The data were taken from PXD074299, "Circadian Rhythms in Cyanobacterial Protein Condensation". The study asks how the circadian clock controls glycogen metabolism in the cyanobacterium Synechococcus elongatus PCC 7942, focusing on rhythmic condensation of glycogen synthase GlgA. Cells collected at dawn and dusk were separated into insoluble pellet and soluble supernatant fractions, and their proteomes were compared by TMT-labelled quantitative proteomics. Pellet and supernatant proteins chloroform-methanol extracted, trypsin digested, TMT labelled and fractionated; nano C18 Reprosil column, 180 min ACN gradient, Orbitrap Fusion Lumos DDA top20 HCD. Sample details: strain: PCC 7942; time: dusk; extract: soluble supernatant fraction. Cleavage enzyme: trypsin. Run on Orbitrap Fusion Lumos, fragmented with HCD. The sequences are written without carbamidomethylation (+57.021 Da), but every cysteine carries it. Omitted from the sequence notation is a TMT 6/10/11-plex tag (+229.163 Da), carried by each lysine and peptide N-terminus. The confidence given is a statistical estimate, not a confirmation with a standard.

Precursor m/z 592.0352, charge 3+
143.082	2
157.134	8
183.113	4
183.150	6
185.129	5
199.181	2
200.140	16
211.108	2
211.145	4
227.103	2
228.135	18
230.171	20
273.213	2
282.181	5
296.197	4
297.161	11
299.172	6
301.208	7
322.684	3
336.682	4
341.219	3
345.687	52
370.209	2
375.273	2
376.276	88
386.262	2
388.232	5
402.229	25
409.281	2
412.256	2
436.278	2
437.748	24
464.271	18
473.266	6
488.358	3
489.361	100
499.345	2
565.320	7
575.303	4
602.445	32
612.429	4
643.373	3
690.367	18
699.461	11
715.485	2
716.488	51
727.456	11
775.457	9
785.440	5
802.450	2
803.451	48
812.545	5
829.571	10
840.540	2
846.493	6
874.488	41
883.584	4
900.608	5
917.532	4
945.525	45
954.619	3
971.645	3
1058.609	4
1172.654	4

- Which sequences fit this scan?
  #1 AYEPLAALNLLK, 99%

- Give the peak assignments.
  int AA = 143.082, int LA-CO = 157.134, int PL-CO = 183.150, int LA = 185.129, int LN-CO = 200.140, int PL = 211.145, int EP = 227.103, int LN = 228.135, whole tag = 230.171, a1 = 273.213, int PLA = 282.181, int ALN = 299.172, b1 = 301.208, int LNL = 341.219, int AALN = 370.209, y1 = 376.276, int ALNL = 412.256, a2 = 436.278, b2 = 464.271, y2 = 489.361, a3 = 565.320, b3-H2O = 575.303, y3 = 602.445, b4 = 690.367, y4-NH3 = 699.461, y4 = 716.488, a5 = 775.457, b5-H2O = 785.440, b5 = 803.451, y5-NH3 = 812.545, y5 = 829.571, a6 = 846.493, b6 = 874.488, y6-NH3 = 883.584, y6 = 900.608, a7 = 917.532, b7 = 945.525, y7-NH3 = 954.619, y7 = 971.645, b8 = 1058.609, b9 = 1172.654

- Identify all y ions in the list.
  y1, y2, y3, y4, y5, y6 and y7.

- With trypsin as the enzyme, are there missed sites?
  Missed sites: 0.

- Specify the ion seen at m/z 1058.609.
  That's b8 at m/z 1058.609, in other words the first 8 residues (AYEPLAAL), charge 1+.